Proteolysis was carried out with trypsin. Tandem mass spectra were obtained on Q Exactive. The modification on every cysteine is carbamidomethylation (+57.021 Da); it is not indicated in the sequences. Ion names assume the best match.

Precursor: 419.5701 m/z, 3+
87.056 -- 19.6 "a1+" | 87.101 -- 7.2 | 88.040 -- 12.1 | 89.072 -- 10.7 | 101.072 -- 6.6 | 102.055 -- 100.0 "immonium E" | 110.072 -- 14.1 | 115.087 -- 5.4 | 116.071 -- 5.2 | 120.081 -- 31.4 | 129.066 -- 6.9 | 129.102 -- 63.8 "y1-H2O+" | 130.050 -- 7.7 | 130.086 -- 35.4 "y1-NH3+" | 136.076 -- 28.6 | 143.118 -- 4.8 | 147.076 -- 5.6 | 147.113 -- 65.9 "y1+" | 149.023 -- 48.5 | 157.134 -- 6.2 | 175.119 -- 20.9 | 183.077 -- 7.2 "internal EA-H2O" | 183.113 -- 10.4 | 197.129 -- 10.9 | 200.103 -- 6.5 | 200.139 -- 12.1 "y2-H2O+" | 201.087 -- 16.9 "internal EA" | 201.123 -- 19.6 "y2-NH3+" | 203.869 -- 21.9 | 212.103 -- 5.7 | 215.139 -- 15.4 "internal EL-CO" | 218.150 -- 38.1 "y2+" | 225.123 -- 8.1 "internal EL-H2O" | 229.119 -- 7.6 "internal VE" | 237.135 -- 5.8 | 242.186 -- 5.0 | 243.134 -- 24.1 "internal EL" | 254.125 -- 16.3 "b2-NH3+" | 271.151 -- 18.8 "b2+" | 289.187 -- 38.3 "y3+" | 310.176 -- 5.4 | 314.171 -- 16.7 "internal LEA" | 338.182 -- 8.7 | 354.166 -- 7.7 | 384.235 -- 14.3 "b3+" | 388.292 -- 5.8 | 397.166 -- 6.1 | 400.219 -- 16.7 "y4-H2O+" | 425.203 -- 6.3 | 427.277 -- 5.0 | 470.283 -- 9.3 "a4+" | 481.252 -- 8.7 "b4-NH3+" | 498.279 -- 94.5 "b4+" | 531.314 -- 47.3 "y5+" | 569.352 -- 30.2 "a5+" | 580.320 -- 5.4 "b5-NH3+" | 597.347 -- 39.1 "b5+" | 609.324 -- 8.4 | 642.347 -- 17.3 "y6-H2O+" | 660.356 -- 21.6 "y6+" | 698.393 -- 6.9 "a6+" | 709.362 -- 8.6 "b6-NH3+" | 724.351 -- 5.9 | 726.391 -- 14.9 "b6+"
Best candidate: NRLNVELEAAK
How sure: 0.99
Other candidates: none close
Chemical formula: C53H93N17O18
Explained intensity: 71%
Cleavages seen: 8 of 10
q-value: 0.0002
Precursor neutral mass: 1255.688 Da
Residues whose order the peaks leave open: N1-R2, L7-E8